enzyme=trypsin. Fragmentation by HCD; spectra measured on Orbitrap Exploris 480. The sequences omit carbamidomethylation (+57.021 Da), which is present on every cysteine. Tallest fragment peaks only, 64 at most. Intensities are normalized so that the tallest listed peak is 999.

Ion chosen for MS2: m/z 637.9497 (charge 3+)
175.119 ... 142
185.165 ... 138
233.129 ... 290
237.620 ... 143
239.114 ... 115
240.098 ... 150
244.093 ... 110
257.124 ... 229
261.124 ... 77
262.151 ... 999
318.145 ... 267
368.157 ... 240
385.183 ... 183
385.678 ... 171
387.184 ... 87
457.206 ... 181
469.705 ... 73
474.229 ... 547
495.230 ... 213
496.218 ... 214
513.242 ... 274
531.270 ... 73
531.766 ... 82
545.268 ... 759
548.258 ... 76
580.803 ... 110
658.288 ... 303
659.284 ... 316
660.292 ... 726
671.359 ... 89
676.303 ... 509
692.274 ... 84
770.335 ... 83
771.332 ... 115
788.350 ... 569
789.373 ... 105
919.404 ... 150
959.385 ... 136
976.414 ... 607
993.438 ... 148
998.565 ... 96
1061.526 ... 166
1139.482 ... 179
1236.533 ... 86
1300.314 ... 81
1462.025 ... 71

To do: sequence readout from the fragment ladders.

Neutral mass 1910.827 Da (precursor m/z 637.9497, 3+).

y ions in order from the C-terminus, measured from water plus a proton (19.018):
y1 175.119: +156.101 = R
y2 262.151: +87.032 = S
y4 474.229: +212.078 = a gap that could be D + P
y5 545.268: +71.039 = A
y6 660.292: +115.024 = D
y7 788.350: +128.058 = Q
y8 919.404: +131.054 = M
y9 976.414: +57.010 = G
y10 1139.482: +163.068 = Y
y11 1236.533: +97.051 = P
From the last y ion up to MH+: 675.30 = an unassigned stretch

Series: b; read from: N-terminus; start: a proton (1.007):
b2 257.124: +256.117 = a mass that would fit Q + Q
b3 385.183: +128.059 = Q
b4 513.242: +128.059 = Q
b5 676.303: +163.061 = Y
b 993.438: +317.135 = a gap that could be M + W

These singly charged ions give only part of the sequence: [256.117 Da]QQYPYGMQDA[212.078 Da]SR.

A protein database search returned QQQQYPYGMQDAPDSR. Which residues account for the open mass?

256.117 = QQ (calculated 256.117)
212.078 = PD (calculated 212.080)
The peptide's calculated mass is 1910.822 Da.

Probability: 99%
Annotated peaks:
m/z 175.119: y1 +R
m/z 262.151: y2 +S
m/z 474.229: y4 +PD
m/z 237.620: y4 2+
m/z 545.268: y5 +A
m/z 660.292: y6 +D
m/z 788.350: y7 +Q
m/z 919.404: y8 +M
m/z 976.414: y9 +G
m/z 1139.482: y10 +Y
m/z 1236.533: y11 +P
m/z 257.124: b2 +QQ
m/z 385.183: b3 +Q
m/z 513.242: b4 +Q
m/z 676.303: b5 +Y
m/z 993.438: b8 +PYG
m/z 457.206: y4-NH3
m/z 770.335: y7-H2O
m/z 771.332: y7-NH3
m/z 385.678: y7-H2O 2+
m/z 959.385: y9-NH3
m/z 239.114: b2-H2O
m/z 240.098: b2-NH3
m/z 368.157: b3-NH3
m/z 495.230: b4-H2O
m/z 496.218: b4-NH3
m/z 658.288: b5-H2O
m/z 659.284: b5-NH3
m/z 233.129: int. YP-CO
m/z 244.093: int. QD
m/z 261.124: int. YP
m/z 318.145: int. PYG
m/z 692.274: int. PYGMQD